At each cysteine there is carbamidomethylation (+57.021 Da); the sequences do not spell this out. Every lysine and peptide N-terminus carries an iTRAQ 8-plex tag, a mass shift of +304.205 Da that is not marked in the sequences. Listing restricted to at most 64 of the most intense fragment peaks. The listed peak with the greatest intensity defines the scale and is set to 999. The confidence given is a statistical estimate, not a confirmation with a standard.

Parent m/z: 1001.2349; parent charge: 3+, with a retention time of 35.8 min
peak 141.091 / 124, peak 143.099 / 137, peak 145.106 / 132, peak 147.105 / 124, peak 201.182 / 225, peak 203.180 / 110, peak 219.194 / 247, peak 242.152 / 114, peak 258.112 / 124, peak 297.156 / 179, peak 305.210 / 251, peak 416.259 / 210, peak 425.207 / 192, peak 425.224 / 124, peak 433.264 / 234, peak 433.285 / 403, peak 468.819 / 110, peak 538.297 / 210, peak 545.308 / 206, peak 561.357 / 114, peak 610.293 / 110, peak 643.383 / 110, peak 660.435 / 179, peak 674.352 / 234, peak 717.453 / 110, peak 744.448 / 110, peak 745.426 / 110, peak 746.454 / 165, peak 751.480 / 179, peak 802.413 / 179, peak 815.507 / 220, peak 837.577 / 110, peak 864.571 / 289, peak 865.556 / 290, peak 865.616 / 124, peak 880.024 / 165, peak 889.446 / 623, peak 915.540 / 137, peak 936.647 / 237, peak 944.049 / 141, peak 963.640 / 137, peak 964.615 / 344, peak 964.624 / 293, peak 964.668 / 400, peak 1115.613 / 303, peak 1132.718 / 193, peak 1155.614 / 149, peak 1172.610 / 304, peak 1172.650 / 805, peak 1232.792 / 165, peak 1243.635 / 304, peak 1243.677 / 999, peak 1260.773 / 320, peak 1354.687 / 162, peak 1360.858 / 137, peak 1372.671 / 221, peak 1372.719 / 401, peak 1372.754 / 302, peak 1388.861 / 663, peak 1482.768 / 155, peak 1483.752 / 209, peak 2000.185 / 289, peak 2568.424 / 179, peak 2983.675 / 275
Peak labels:
  416.259 y3
  545.308 y4
  674.352 y5
  802.413 y6
  889.446 y7
  1115.613 y9
  1172.610 y10
  1243.677 y11
  1372.719 y12
  433.264 b1
  865.556 b2
  433.285 b2²⁺
  964.624 b3
  1132.718 b5
  1260.773 b6
  1388.861 b7
  751.480 b8²⁺
  815.507 b9²⁺
  880.024 b10²⁺
  915.540 b11²⁺
  944.049 b12²⁺
  2000.185 b13
  1155.614 y10-NH3
  1354.687 y12-H2O
  1482.768 y13-H2O
  1483.752 y13-NH3
  2568.424 b18-H2O
  837.577 a2
  936.647 a3
  1232.792 a6
  1360.858 a7
  242.152 internal-QL
  258.112 internal-QE
  297.156 internal-PAQ
  538.297 internal-PAQQL
Possible identities:
#1 QKVPAQQLQEAGILSQEELQR: very high
Modifications: only the fixed ones
Formula: C116[13C]14H221N37[15N]2O41
Mass error: +0.4 ppm
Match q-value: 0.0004
Precursor neutral mass: 3000.683 Da

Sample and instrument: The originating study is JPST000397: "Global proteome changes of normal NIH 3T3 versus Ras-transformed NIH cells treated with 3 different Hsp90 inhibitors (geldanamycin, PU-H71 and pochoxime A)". Species of origin: Mus musculus. Recorded for this sample: material: cultured fibroblast cells; time: 24 h treatment; medium: DMEM with 10% fetal bovine serum; mixed in run: normal NIH-3T3 and Ras-transformed NIH-3T3 cells treated with vehicle (DMSO), geldanamycin, PU-H71 or pochoxime A. Digest: trypsin. Measurements were performed with TripleTOF 5600 as the instrument.